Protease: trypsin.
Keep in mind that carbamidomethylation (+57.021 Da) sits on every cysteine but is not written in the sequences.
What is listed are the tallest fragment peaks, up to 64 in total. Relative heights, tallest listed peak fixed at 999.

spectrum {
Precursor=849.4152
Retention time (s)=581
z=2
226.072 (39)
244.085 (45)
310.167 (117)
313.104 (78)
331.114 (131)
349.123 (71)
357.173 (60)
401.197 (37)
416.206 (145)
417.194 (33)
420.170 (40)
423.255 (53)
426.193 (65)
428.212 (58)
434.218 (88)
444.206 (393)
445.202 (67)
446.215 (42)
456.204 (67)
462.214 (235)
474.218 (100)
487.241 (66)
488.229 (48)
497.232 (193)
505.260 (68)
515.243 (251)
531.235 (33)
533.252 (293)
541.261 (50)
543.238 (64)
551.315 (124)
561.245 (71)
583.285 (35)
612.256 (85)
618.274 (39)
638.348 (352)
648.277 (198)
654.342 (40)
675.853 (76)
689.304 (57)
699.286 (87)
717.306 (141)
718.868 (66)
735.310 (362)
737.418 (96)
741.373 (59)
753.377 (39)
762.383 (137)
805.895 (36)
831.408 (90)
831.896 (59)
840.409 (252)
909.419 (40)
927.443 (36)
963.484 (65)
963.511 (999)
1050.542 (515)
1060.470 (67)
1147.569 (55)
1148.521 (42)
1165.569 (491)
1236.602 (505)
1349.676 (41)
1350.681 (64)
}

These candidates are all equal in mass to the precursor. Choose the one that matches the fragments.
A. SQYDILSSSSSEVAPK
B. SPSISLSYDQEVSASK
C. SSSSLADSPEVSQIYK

Best fit: C
Matches among the b and y ions: 1 for A, 1 for B and 18 for C.

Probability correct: 0.99
Peak identities:
y3 423.255
a5 434.218
b5-18 444.206
b5 462.214
a6 505.260
b6-18 515.243
b6 533.252
PEVSQ internal 541.261
y4 551.315
y10(2+) 583.285
y5 638.348
b7 648.277
PEVSQI internal 654.342
b8-18 717.306
y13(2+) 718.868
b8 735.310
y6 737.418
y14-18(2+) 753.377
y14(2+) 762.383
y15(2+) 805.895
precursor-18(2+) 840.409
y8 963.511
y9 1050.542
b11 1060.470
y10-18 1147.569
y10-17 1148.521
y10 1165.569
y11 1236.602
y12 1349.676
y12 iso1 1350.681